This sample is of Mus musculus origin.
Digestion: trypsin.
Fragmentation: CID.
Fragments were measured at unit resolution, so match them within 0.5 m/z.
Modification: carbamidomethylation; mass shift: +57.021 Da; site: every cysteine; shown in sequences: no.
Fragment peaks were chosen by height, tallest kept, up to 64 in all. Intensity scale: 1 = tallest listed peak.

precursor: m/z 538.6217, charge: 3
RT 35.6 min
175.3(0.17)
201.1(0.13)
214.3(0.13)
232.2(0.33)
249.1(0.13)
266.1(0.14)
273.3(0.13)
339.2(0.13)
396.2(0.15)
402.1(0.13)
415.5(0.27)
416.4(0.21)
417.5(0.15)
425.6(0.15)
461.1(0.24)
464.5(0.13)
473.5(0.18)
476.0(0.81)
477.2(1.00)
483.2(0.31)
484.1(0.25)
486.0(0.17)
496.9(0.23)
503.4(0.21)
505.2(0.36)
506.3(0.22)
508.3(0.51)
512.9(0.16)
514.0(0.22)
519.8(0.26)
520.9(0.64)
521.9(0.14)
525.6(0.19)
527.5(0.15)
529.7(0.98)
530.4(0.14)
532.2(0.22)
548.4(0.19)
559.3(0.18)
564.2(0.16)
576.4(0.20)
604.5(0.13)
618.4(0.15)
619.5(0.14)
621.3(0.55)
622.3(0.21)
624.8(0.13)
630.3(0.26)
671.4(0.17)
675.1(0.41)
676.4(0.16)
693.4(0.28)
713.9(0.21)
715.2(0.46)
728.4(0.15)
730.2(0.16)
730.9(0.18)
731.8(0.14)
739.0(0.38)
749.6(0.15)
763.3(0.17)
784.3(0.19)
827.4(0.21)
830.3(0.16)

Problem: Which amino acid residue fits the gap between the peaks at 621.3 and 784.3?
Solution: That is a gap of 163.0, so it matches tyrosine (Y) (residue mass 163.1).

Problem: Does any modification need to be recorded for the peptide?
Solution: Yes, this peptide has a heavy SILAC label on K14.

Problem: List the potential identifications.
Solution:
* HQAQIDHYLGLANK[Label:13C(6)] (0.99)

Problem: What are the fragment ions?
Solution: y2-18 or b2-17 (249.1), b2 (266.1), y5 (508.3), y6 (621.3), y6 M+1 (622.3), y12^2 (675.1), b6 (693.4), y13^2 (739.0), y7 (784.3), b7 (830.3)